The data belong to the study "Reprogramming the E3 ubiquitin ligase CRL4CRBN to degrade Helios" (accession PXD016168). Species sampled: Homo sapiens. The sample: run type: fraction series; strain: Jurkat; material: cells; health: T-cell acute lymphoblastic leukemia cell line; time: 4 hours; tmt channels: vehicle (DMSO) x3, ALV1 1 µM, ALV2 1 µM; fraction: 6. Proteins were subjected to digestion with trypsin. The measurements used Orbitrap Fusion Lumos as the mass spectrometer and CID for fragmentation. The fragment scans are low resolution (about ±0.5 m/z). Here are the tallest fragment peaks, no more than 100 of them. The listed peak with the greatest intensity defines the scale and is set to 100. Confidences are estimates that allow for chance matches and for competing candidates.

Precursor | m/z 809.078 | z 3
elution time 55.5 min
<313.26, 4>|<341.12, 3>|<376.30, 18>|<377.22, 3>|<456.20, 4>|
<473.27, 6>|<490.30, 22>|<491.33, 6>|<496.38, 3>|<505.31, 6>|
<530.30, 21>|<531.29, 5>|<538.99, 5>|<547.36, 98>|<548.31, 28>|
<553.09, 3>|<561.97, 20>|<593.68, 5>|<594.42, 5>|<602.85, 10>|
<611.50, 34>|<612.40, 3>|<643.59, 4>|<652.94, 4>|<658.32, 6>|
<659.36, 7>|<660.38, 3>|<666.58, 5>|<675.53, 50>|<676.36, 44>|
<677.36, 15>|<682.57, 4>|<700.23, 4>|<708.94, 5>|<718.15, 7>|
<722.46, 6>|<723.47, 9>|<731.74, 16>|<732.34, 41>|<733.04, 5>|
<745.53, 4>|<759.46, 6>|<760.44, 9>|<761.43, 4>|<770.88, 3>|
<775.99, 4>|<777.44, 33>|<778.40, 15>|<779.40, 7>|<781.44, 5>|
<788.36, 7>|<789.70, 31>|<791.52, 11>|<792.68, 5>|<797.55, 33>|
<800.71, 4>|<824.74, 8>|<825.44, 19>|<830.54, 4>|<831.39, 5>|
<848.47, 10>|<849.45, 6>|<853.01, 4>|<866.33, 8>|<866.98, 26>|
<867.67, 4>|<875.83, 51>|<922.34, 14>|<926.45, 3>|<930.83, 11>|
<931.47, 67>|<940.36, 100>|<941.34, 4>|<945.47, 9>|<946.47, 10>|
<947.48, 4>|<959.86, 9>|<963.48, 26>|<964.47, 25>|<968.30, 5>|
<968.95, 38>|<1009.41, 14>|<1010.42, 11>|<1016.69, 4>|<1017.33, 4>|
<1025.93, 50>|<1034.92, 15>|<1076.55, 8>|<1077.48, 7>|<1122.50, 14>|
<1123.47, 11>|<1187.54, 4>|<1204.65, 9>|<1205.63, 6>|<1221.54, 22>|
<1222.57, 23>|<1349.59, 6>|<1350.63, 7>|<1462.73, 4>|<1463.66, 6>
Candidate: NPNASHSDSVLVQIDATEGNK[TMT6plex] (0.99)
Calculated mass: 2424.2084 Da | Share of listed intensity explained: 68% | Bond coverage: 11 of 20 | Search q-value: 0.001 | Organism: Homo sapiens | Neutral mass: 2424.212 Da | Stretches of unproven order: N1-V10
Identified fragments: y1 = 376.30, y1 M+1 = 377.22, y2 = 490.30, y2 M+1 = 491.33, b10^2+ = 505.31, y3-NH3 = 530.30, y3-NH3 M+1 = 531.29, y3 = 547.36, y3 M+1 = 548.31, b11^2+ = 561.97, b12^2+ = 611.50, y4-H2O = 658.32, y4-NH3 = 659.36, y4-NH3 M+1 = 660.38, b13^2+ = 675.53, y4 = 676.36, y4 M+1 = 677.36, y11^2+ = 708.94, b14^2+ = 732.34, y5-H2O = 759.46, y5-NH3 = 760.44, y5-NH3 M+1 = 761.43, y5 = 777.44, y5 M+1 = 778.40, b15^2+ = 789.70, y6-H2O = 830.54, y6-NH3 = 831.39, y6 = 848.47, y6 M+1 = 849.45, b17-H2O^2+ = 866.33, b17^2+ = 875.83, b18-H2O^2+ = 930.83, b18^2+ = 940.36, y7-H2O = 945.47, y7-NH3 = 946.47, y7-NH3 M+1 = 947.48, y7 = 963.48, b19^2+ = 968.95, b10 = 1009.41, b10 M+1 = 1010.42, b20^2+ = 1025.93, y8 = 1076.55, b11 = 1122.50, b11 M+1 = 1123.47, y9 = 1204.65, y9 M+1 = 1205.63, b12 = 1221.54, b13 = 1349.59, b14 = 1462.73